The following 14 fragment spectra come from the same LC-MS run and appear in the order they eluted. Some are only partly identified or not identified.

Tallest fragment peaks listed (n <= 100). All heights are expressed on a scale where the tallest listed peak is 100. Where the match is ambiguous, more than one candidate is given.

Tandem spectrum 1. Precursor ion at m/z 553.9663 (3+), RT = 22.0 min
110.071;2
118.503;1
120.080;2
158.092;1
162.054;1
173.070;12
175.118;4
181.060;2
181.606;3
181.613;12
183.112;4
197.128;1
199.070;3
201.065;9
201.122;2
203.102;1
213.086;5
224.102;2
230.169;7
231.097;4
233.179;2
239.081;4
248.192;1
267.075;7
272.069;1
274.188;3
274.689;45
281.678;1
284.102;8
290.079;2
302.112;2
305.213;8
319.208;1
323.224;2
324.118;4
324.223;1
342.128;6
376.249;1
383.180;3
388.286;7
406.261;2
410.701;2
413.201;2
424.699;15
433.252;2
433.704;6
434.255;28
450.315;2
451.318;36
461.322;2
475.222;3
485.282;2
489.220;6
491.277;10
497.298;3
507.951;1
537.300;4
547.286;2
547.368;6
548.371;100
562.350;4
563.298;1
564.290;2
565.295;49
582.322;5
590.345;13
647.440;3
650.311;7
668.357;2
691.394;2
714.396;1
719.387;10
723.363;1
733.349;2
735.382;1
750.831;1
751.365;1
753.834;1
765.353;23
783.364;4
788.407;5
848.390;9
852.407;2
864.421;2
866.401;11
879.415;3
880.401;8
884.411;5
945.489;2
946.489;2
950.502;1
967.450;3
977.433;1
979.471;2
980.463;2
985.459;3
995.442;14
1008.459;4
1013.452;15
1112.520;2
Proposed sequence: [+304.2071]-EMW[+31.9898]TEVPK[+304.2071] (90%)
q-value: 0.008
Protein match: Small nuclear ribonucleoprotein Sm D2 (SNRPD2, P62316)
Species: Homo sapiens
Observed mass: 1658.877 Da
Order not shown by the fragments: none
Ion assignments:
197.128 → VP internal
203.102 → TE-CO internal
213.086 → TE-H2O internal
231.097 → TE internal
274.689 → y2++
305.213 → whole tag
324.223 → y3++
406.261 → a1
434.255 → b1
451.318 → y1
537.300 → a2
547.286 → b2-H2O
548.371 → y2
565.295 → b2
647.440 → y3
765.353 → b3-H2O
783.364 → b3
866.401 → b4-H2O
884.411 → b4
985.459 → a5
995.442 → b5-H2O
1013.452 → b5
1112.520 → b6

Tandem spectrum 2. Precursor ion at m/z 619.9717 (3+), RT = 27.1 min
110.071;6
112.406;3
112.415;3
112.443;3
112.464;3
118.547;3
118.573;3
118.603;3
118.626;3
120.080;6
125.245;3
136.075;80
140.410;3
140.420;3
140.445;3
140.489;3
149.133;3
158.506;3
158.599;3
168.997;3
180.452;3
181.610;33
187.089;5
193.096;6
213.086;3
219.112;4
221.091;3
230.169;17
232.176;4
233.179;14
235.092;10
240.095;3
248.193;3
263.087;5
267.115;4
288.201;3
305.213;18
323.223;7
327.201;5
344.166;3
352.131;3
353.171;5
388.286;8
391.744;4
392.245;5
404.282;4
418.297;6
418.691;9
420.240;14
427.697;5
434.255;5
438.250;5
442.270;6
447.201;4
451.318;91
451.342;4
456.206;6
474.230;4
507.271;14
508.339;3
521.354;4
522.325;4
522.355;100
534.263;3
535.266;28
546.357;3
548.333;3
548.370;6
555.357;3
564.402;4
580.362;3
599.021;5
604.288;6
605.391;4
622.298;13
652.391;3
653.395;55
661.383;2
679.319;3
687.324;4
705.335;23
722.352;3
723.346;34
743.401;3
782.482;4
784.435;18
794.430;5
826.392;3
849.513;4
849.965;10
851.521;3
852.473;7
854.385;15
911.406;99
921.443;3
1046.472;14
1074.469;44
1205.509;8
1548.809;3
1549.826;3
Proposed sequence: [+304.2071]-DN[+0.9840]STMGYMMAK[+304.2071] (99%)
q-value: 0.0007
Observed mass: 1856.893 Da
Order not shown by the fragments: none
Ion assignments:
136.075 → imm(Y)
193.096 → GY-CO internal
221.091 → GY internal
235.092 → MM-CO internal
263.087 → MM internal
305.213 → whole tag
327.201 → y3++
352.131 → MGY internal
392.245 → a1
420.240 → b1
451.318 → y1
507.271 → a2
522.355 → y2
535.266 → b2
604.288 → b3-H2O
622.298 → b3
653.395 → y3
705.335 → b4-H2O
723.346 → b4
784.435 → y4
826.392 → a5
854.385 → b5
911.406 → b6
1046.472 → a7
1074.469 → b7
1205.509 → b8

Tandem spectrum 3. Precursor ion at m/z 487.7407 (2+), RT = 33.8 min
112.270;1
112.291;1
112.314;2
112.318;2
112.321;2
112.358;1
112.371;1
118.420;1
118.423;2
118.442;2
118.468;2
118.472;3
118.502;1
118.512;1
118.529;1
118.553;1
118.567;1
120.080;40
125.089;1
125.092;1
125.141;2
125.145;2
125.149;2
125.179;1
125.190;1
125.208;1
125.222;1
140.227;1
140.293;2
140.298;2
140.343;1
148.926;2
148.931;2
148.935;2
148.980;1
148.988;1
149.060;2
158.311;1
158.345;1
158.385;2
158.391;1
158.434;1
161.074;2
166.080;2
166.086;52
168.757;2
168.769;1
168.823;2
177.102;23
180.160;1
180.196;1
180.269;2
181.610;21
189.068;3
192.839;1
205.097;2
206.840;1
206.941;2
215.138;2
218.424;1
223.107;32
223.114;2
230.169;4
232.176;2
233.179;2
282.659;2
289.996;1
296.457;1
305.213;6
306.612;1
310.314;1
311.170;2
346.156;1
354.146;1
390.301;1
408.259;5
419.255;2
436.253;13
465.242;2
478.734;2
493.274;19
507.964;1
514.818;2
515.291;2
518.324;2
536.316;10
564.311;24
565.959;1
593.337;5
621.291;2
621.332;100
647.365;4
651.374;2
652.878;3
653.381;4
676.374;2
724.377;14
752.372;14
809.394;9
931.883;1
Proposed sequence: [+304.2071]-MGAGMGF (98%)
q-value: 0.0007
Protein match: Heterogeneous nuclear ribonucleoprotein M (HNRNPM, P52272)
Species: Homo sapiens
Observed mass: 973.467 Da
Cleavage: one end was not made by the enzyme
Order not shown by the fragments: none
Ion assignments:
120.080 → imm(F)
161.074 → GM-CO internal
166.086 → y1
189.068 → GM internal
205.097 → y2-H2O
223.107 → y2
305.213 → whole tag
354.146 → y3
408.259 → a1
436.253 → b1
478.734 → p-H2O++
493.274 → b2
536.316 → a3
564.311 → b3
593.337 → a4
621.332 → b4
724.377 → a5
752.372 → b5
809.394 → b6

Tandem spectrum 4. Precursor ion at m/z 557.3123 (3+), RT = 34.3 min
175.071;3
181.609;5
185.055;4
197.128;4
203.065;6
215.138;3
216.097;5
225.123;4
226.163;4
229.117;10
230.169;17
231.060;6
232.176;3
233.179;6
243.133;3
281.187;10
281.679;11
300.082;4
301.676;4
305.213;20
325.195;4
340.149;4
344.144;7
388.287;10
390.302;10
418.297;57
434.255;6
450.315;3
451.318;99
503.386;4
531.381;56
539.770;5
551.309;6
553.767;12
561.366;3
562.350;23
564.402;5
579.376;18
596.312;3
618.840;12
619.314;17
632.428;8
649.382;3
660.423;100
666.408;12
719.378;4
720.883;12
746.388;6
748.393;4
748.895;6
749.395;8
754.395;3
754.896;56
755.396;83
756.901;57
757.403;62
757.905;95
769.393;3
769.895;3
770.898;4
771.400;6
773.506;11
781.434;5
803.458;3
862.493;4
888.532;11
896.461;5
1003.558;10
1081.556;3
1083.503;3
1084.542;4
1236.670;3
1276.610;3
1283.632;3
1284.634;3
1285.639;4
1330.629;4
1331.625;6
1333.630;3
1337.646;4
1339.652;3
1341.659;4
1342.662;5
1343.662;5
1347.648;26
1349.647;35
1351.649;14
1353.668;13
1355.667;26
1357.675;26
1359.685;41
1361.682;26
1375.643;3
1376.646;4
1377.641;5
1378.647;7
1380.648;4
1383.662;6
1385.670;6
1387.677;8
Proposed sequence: none found
Observed mass: 1668.915 Da

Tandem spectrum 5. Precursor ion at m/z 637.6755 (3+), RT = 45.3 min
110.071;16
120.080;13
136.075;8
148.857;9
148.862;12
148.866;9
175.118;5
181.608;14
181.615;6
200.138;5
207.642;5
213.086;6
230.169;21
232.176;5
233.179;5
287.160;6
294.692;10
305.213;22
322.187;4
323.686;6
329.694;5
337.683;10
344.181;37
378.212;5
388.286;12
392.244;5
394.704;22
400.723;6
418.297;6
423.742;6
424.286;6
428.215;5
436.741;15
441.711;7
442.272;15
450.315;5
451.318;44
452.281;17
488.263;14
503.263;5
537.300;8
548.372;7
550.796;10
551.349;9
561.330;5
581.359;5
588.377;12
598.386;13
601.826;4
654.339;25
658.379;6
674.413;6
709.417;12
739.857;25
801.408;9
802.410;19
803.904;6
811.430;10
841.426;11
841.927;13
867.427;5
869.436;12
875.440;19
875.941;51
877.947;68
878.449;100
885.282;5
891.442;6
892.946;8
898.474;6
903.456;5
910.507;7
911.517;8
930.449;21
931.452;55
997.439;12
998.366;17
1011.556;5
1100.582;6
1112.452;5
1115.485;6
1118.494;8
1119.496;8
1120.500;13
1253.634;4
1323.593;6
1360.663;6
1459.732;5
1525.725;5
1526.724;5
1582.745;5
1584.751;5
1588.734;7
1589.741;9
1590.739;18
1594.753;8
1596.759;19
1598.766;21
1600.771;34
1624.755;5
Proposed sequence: not identified
Observed mass: 1910.005 Da

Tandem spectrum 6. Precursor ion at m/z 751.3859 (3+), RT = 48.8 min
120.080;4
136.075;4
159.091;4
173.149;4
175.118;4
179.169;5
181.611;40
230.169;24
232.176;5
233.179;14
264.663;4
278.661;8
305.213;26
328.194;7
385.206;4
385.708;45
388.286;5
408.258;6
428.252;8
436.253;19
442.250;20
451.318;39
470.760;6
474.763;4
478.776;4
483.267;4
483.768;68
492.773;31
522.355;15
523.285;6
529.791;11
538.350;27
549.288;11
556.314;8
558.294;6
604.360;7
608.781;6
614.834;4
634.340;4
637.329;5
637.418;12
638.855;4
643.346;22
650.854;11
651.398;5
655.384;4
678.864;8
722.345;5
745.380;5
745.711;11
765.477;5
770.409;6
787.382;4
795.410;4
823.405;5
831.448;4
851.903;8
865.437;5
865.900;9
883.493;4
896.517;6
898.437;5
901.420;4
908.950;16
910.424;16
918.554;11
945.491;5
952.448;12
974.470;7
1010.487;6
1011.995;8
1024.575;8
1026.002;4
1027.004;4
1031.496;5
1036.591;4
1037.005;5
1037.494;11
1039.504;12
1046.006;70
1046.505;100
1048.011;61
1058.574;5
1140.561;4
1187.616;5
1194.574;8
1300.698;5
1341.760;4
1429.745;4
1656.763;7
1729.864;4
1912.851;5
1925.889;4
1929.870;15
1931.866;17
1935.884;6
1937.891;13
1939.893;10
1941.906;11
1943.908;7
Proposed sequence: [+304.2071]-MSGGWELELNGTEAK[+304.2071] plus a sodium ion in place of a proton (+21.982 Da), site not determined (90%)
Protein match: Complement component 1 Q subcomponent-binding protein, mitochondrial (C1QBP, Q07021)
Species: Homo sapiens
Observed mass: 2251.136 Da
Ion assignments:
159.091 → imm(W)
305.213 → whole tag
408.258 → a1
436.253 → b1
451.318 → y1
522.355 → y2
523.285 → b2
529.791 → y7++
637.329 → b4
650.854 → y9++
745.380 → p-H2O+++
745.711 → p-NH3+++
795.410 → a5
823.405 → b5
831.448 → y5
865.437 → y13++
908.950 → y14++
945.491 → y6
952.448 → b6
1058.574 → y7
1187.616 → y8
1194.574 → b8
1300.698 → y9
1429.745 → y10
1729.864 → y13

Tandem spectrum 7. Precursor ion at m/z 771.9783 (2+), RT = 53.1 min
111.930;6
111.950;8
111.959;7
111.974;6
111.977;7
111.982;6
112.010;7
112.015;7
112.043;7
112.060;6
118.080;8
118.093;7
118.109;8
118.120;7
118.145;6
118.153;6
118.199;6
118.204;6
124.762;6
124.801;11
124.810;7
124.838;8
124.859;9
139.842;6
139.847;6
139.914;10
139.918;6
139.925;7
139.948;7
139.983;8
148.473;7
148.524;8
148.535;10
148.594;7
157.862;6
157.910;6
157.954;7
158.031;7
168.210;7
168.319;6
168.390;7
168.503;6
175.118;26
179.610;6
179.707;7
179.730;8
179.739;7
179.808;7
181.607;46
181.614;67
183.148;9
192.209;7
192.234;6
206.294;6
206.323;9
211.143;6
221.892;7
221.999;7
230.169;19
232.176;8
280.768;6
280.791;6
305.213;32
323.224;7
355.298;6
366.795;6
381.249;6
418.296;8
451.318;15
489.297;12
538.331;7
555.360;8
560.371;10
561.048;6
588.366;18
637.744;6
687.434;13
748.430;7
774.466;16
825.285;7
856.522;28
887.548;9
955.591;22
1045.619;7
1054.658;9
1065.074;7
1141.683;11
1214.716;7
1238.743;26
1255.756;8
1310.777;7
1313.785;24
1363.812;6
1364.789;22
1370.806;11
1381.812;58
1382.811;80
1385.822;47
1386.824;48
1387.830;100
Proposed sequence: [+304.2071]-PSVVSITGPLIR (99%)
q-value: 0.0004
Protein match: Stalled ribosome sensor GCN1 (GCN1, Q92616)
Species: Homo sapiens
Observed mass: 1541.942 Da
Order not shown by the fragments: P9-L10
Ion assignments:
175.118 → y1
305.213 → whole tag
489.297 → b2
538.331 → y5-NH3
555.360 → y5
560.371 → a3
588.366 → b3
687.434 → b4
774.466 → b5
856.522 → y8
887.548 → b6
955.591 → y9
1045.619 → b8
1054.658 → y10
1141.683 → y11
1255.756 → b10

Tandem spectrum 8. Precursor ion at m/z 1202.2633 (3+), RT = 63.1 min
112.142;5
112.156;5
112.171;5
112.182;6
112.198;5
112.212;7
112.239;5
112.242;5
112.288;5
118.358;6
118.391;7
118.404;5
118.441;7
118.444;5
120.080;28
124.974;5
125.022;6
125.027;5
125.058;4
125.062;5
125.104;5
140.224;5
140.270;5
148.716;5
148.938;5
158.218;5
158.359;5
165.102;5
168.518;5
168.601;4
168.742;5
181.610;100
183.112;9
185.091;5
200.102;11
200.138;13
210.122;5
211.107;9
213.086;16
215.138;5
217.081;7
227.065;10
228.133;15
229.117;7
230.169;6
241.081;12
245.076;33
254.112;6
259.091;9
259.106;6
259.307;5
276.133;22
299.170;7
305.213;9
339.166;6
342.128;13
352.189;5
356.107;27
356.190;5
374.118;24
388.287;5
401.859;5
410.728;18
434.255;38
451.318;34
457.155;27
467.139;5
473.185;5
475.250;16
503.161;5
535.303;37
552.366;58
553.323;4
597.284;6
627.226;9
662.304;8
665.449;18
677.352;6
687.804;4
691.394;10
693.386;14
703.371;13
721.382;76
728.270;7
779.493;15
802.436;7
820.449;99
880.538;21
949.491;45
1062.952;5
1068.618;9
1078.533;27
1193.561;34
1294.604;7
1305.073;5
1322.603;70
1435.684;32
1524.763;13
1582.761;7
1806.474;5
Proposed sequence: [+304.2071]-ETWVEEDELFQVQAAPDEDSTTNITK[+304.2071] picked at isotope +1 (98%)
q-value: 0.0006
Protein match: Telomeric repeat-binding factor 2 (TERF2, Q15554)
Species: Homo sapiens
Observed mass: 3603.768 Da (M+1 peak)
Order not shown by the fragments: Q11-A15, P16-D19, S20-T21
Ion assignments:
120.080 → imm(F)
185.091 → PD-CO internal
200.102 → QA internal
200.138 → QV-CO internal
211.107 → VE-H2O internal
213.086 → PD internal
215.138 → IT internal
217.081 → ED-CO internal
227.065 → ED-H2O internal
228.133 → QV internal
229.117 → VE internal
241.081 → EE-H2O internal
245.076 → ED internal
259.091 → EE internal
276.133 → FQ internal
299.170 → VQA internal
305.213 → whole tag
342.128 → PDE internal
356.107 → EED-H2O internal
356.190 → QVQ internal
374.118 → EED internal
434.255 → b1
451.318 → y1
457.155 → PDED internal
473.185 → VEED internal
503.161 → EEDE internal
535.303 → b2
552.366 → y2
665.449 → y3
693.386 → a3
703.371 → b3-H2O
721.382 → b3
779.493 → y4
802.436 → b4-H2O
820.449 → b4
880.538 → y5
949.491 → b5
1068.618 → y7
1078.533 → b6
1193.561 → b7
1294.604 → a8
1322.603 → b8
1435.684 → b9
1524.763 → y11
1582.761 → b10

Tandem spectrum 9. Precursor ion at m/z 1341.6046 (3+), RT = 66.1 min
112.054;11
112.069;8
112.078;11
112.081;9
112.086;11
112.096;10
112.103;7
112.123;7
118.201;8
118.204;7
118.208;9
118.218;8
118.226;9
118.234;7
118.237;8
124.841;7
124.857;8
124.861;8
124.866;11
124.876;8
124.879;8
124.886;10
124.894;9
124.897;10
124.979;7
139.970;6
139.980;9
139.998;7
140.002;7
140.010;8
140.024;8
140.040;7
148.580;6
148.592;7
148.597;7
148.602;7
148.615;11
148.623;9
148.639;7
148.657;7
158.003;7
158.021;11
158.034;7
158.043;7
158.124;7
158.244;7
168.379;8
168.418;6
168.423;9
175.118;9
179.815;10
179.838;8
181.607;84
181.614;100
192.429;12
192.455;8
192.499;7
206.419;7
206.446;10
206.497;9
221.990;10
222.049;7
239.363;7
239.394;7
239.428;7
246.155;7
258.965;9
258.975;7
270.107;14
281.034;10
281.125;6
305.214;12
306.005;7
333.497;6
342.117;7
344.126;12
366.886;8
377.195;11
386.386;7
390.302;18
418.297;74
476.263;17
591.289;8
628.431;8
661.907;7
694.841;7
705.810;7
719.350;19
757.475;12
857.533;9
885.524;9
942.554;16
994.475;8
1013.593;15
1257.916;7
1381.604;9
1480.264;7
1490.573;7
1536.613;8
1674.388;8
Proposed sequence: [+304.2071]-LPIEGAGAPGDPMDQEDLGPC[+57.0215]SEEEEFQQDVMAR picked at isotope +1 (90%)
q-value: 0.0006
Protein match: DNA polymerase subunit gamma-1 (POLG, P54098)
Species: Homo sapiens
Observed mass: 4021.792 Da (M+1 peak)
Order not shown by the fragments: P2-I3, G5-G7, P9-E23, F27-Q28
Ion assignments:
112.086 → imm(R-NH3)
175.118 → y1
246.155 → y2
270.107 → PGD internal
305.214 → whole tag
344.126 → DPM internal
377.195 → y3
390.302 → a1
418.297 → b1
476.263 → y4
591.289 → y5
628.431 → b3
719.350 → y6
757.475 → b4
942.554 → b7
994.475 → y8
1013.593 → b8
1381.604 → y11

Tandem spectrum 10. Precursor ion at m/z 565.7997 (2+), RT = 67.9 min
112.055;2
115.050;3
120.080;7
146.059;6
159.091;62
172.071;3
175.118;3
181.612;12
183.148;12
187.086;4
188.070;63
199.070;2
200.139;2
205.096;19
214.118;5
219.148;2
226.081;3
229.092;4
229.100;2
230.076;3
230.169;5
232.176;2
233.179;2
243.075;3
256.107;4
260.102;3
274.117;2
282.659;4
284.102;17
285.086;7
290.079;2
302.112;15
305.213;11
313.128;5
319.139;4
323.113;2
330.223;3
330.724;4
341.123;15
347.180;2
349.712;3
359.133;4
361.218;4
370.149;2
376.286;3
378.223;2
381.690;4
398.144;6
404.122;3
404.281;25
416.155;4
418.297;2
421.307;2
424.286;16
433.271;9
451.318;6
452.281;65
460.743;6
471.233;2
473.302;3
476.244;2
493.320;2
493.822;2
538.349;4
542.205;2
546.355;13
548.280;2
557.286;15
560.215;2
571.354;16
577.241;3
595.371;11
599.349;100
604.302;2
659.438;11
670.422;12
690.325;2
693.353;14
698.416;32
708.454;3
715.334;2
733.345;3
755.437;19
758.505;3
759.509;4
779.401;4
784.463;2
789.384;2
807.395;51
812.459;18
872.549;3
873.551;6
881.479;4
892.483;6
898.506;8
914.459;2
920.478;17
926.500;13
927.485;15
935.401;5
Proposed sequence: [+304.2071]-FFVGGNW (99%)
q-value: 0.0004
Protein match: Triosephosphate isomerase (TPI1, P60174)
Species: Homo sapiens
Observed mass: 1129.585 Da
Cleavage: one end was not made by the enzyme
Order not shown by the fragments: none
Ion assignments:
115.050 → GG internal
120.080 → imm(F)
159.091 → imm(W)
172.071 → GN internal
187.086 → y1-H2O
205.096 → y1
214.118 → VGG internal
229.092 → GGN internal
302.112 → y2-NH3
305.213 → whole tag
319.139 → y2
359.133 → y3-NH3
416.155 → y4-NH3
424.286 → a1
452.281 → b1
557.286 → p-NH3++
571.354 → a2
599.349 → b2
670.422 → a3
698.416 → b3
755.437 → b4
784.463 → a5
812.459 → b5
898.506 → a6
926.500 → b6

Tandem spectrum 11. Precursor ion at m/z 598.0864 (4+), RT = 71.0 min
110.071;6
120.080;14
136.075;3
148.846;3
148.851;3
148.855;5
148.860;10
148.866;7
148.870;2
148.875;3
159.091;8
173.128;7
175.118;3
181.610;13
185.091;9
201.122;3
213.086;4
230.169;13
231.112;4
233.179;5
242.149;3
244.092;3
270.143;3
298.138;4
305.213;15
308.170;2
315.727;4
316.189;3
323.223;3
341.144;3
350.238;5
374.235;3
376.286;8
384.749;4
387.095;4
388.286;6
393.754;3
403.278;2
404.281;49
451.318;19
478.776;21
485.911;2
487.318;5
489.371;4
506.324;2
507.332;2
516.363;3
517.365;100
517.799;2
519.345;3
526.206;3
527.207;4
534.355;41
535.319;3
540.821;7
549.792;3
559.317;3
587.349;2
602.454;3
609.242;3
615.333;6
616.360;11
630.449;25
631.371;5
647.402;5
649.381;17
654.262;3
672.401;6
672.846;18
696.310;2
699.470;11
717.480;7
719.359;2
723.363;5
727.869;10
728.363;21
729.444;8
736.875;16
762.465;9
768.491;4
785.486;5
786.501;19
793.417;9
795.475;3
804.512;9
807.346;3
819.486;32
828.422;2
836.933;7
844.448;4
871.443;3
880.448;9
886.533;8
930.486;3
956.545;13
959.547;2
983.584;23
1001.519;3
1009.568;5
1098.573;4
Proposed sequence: [+304.2071]-VLISSLQDC[+57.0215]LHGIES[-18.0106]K[+304.2071] (60%); else [+304.2071]-VLISSLQDC[+57.0215]LHGIE[-18.0106]SK[+304.2071] (30%)
The fragments leave the site open.
Protein match: Cleavage and polyadenylation specificity factor subunit 6 (CPSF6, Q16630)
Species: Homo sapiens
Observed mass: 2388.316 Da
Ion assignments (top candidate):
110.071 → imm(H)
173.128 → IS-CO internal
201.122 → IS internal
242.149 → LQ internal
244.092 → QD internal
305.213 → whole tag
308.170 → LHG internal
316.189 → y3-H2O++
376.286 → a1
404.281 → b1
451.318 → y1
478.776 → y6++
489.371 → a2
517.365 → b2
526.206 → DC[+57.0215]LH internal
535.319 → y7++
602.454 → a3
615.333 → y8++
630.449 → b3
631.371 → y3-H2O
649.381 → y3
672.846 → y9++
699.470 → b4-H2O
717.480 → b4
727.869 → y10-H2O++
728.363 → y10-NH3++
736.875 → y10++
762.465 → y4
786.501 → b5-H2O
793.417 → y11++
804.512 → b5
819.486 → y5
828.422 → y12-NH3++
836.933 → y12++
871.443 → y13-H2O++
880.448 → y13++
956.545 → y6

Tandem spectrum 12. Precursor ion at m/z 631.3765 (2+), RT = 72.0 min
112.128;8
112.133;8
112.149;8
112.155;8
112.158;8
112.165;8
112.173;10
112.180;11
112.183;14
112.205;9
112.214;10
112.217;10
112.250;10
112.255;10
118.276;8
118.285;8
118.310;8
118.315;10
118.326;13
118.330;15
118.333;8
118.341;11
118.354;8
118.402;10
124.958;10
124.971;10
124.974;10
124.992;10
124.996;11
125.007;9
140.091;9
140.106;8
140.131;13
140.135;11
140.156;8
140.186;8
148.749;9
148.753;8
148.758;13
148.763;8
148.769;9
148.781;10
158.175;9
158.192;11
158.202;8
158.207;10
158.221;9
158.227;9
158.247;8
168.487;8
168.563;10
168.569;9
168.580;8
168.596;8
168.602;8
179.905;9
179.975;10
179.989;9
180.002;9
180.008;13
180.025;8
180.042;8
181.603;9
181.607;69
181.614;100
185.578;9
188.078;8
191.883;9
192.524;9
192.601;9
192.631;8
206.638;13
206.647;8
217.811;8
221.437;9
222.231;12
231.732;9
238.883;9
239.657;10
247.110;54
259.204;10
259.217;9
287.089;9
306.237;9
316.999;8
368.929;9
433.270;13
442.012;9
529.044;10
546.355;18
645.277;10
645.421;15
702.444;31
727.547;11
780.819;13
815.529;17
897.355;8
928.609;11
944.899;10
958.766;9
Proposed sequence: [+304.2071]-QLVGLLSPM (85%)
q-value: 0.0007
Protein match: IQ calmodulin-binding motif-containing protein 1 (IQCB1, Q15051)
Species: Homo sapiens
Observed mass: 1260.738 Da
Cleavage: one end was not made by the enzyme
Order not shown by the fragments: P8-M9
Ion assignments:
247.110 → y2
433.270 → b1
546.355 → b2
645.421 → b3
702.444 → b4
815.529 → b5
928.609 → b6

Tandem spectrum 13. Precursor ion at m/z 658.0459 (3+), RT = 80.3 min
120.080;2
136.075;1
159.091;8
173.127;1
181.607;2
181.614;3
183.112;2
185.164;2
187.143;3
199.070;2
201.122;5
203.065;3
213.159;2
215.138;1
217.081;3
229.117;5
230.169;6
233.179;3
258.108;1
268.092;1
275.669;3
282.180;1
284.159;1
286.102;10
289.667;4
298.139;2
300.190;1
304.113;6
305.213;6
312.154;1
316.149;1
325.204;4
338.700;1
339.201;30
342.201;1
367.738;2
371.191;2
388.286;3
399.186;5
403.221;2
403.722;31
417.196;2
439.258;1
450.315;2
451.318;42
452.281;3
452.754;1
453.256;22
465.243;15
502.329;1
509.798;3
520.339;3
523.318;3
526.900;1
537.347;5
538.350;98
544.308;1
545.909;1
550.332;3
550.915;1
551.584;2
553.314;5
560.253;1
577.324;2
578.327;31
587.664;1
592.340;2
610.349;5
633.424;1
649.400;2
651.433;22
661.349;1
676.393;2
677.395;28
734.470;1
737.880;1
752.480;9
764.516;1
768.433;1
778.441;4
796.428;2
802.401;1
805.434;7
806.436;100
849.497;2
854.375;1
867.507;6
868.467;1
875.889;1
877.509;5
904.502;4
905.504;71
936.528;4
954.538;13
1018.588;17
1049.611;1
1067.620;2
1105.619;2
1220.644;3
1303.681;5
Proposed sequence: [+304.2071]-C[+57.0215]IVEVISDTLSK[+304.2071] (99%)
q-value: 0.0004
Protein match: Chromogranin-A (CHGA, P10645)
Species: Homo sapiens
Observed mass: 1971.116 Da
Order not shown by the fragments: none
Ion assignments:
173.127 → IS-CO internal
183.112 → IS-H2O internal
185.164 → IV-CO internal
187.143 → TL-CO internal
199.070 → DT-H2O internal
201.122 → IS internal
203.065 → SD internal
213.159 → IV internal
215.138 → TL internal
217.081 → DT internal
229.117 → VE internal
282.180 → VIS-H2O internal
286.102 → SDT-H2O internal
298.139 → ISD-H2O internal
300.190 → VIS internal
304.113 → SDT internal
305.213 → whole tag
316.149 → ISD internal
342.201 → IVE internal
367.738 → y4-H2O++
417.196 → ISDT internal
451.318 → y1
465.243 → b1
520.339 → y2-H2O
538.350 → y2
550.332 → a2
578.327 → b2
633.424 → y3-H2O
649.400 → a3
651.433 → y3
677.395 → b3
734.470 → y4-H2O
752.480 → y4
778.441 → a4
806.436 → b4
849.497 → y5-H2O
867.507 → y5
877.509 → a5
905.504 → b5
936.528 → y6-H2O
954.538 → y6
1018.588 → b6
1049.611 → y7-H2O
1067.620 → y7
1105.619 → b7
1220.644 → b8
1303.681 → b9-H2O

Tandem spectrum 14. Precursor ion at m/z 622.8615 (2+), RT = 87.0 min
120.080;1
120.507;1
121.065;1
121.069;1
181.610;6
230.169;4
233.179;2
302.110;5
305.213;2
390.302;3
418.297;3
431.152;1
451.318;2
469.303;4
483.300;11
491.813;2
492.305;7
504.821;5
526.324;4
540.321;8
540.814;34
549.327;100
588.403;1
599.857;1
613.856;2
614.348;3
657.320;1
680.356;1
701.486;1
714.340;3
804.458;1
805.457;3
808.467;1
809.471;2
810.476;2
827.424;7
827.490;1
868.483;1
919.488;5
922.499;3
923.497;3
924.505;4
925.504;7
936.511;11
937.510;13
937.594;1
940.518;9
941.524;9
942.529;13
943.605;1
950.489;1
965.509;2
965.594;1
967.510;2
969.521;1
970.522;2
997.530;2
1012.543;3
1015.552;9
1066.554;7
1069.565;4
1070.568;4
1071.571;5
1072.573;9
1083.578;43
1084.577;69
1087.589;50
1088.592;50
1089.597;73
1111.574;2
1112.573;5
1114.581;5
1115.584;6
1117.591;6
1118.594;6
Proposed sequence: [+304.2071]-ILGLLENF plus a sodium ion in place of a proton (+21.982 Da), site not determined (40%)
Observed mass: 1243.708 Da
Ion assignments:
120.080 → imm(F)
305.213 → whole tag
390.302 → a1
418.297 → b1
431.152 → y3
588.403 → b3
613.856 → p-H2O++
614.348 → p-NH3++
657.320 → y5
701.486 → b4
714.340 → y6
827.424 → y7
937.594 → a6
965.594 → b6

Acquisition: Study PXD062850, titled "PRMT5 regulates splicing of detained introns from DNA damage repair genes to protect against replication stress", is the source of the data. Species sampled: Homo sapiens. Cleavage enzyme: trypsin. The instrument in this experiment was Orbitrap Eclipse; ions were fragmented by HCD.